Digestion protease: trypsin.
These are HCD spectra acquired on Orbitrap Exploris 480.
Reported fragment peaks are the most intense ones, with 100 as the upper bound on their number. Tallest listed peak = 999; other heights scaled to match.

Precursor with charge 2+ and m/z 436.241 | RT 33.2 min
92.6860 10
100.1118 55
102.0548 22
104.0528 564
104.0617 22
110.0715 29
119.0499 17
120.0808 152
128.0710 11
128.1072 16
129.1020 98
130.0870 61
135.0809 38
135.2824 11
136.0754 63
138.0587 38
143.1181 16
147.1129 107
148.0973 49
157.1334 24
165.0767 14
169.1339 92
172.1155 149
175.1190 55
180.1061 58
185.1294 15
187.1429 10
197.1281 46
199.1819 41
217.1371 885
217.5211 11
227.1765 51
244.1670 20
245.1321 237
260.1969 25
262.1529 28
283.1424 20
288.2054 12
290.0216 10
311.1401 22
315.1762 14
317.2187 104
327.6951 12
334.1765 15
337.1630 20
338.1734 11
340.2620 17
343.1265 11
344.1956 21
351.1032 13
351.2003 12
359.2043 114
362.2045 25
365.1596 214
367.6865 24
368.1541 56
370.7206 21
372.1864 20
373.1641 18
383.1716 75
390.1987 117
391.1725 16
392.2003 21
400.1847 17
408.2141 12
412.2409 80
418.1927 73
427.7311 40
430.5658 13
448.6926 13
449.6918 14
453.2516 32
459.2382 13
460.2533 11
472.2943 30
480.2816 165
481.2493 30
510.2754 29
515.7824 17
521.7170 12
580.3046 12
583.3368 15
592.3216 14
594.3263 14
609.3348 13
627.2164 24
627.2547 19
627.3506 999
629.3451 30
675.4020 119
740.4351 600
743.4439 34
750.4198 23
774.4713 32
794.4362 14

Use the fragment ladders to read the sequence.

For precursor m/z 436.241 and charge 2+: neutral mass 870.467 Da.

For the y series, read from the C-terminus and start from water plus a proton (19.018):
y1 147.1129: +128.0951 = K
y2 260.1969: +113.0840 = L/I
y3 317.2187: +57.0218 = G
y4 480.2816: +163.0629 = Y
y5 627.3506: +147.0690 = F
y6 740.4351: +113.0845 = L/I
Last y ion to whole peptide (MH+): 131.04 = M

b ladder, read from the N-terminal end, beginning with a proton (1.007):
b2 245.1321: +244.1248 = a gap that may be F + P, or L/I + M (this step gives no order)
b3 392.2003: +147.0682 = F

Answer: the peptide is MLFYGLK, with calculated mass 870.467 Da. The ladders do not distinguish L from I.

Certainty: high
Assignments: Imm-M 104.0528 | Imm-F 120.0808 | y1-H2O 129.1020 | y1-NH3 130.0870 | Imm-Y 136.0754 | y1 147.1129 | a2 217.1371 | b2 245.1321 | y2 260.1969 | internal FY-CO 283.1424 | internal FY 311.1401 | y3 317.2187 | internal YGL 334.1765 | y6-NH3(2+) 362.2045 | y6(2+) 370.7206 | b3 392.2003 | prec-NH3(2+) 427.7311 | y4 480.2816 | y5 627.3506 | y6 740.4351